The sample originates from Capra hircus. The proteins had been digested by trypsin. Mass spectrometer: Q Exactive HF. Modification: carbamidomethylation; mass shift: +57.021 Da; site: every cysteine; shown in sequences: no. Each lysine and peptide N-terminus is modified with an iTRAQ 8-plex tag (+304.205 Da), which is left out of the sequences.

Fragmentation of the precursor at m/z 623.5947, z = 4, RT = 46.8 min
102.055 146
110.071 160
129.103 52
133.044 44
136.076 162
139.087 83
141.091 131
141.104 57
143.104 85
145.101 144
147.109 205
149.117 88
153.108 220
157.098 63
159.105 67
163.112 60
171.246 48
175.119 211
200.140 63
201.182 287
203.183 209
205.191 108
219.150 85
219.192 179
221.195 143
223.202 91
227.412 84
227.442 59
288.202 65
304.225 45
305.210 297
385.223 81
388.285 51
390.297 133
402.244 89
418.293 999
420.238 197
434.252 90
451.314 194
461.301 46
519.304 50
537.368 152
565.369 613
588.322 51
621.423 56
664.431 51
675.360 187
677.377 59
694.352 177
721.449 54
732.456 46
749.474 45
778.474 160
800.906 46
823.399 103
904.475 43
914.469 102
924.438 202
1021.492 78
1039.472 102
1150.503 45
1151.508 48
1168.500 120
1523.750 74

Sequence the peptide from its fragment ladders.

In neutral form, the 4+ precursor at m/z 623.5947 has a mass of 2490.350 Da.

y series, read from the C-terminus, starting from water plus a proton (19.018):
y1 175.119: +156.101 = R
y2 288.202: +113.083 = L/I
y3 402.244: +114.042 = N
y5 694.352: +292.108 = a gap consistent with E + Y
y6 823.399: +129.047 = E
y7 924.438: +101.039 = T
y8 1039.472: +115.034 = D
y9 1168.500: +129.028 = E
Gap between the last y ion and the whole peptide (MH+): 1322.86 = a gap, not read here

For the b series, read from the N-terminus and start from a proton (1.007):
b1 418.293: +417.286 = L/I with the terminal +304.21
b2 565.369: +147.076 = F
b3 664.431: +99.062 = V
b4 721.449: +57.018 = G
b5 778.474: +57.025 = G

Between the cleavages of b 778.474 and y 1168.500, by the precursor mass: 545.39 = a gap consistent with K(+304.21) + L/I

Combined: LFVGG[gap 545.39]EDTE[gap 292.108]NLR. These steps give only the mass of each gap. Any L could be I.

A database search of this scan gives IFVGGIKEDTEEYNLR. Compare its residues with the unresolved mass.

545.39: IK(itraq8), 545.384 by calculation
292.108: EY, 292.106 by calculation
The peptide's calculated mass is 2490.358 Da.

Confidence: 0.99
Assigned peaks: 102.055 imm E; 129.103 VG-CO internal; 136.076 imm Y; 157.098 VG internal; 175.119 y1; 288.202 y2; 305.210 tag ion; 385.223 y3-NH3; 390.297 a1; 402.244 y3; 418.293 b1; 537.368 a2; 565.369 b2; 664.431 b3; 677.377 KED internal; 694.352 y5; 721.449 b4; 732.456 GIKE internal; 778.474 b5; 800.906 y10(2+); 823.399 y6; 914.469 y13(2+); 924.438 y7; 1039.472 y8; 1150.503 y9-H2O; 1151.508 y9-H2O 13C; 1168.500 y9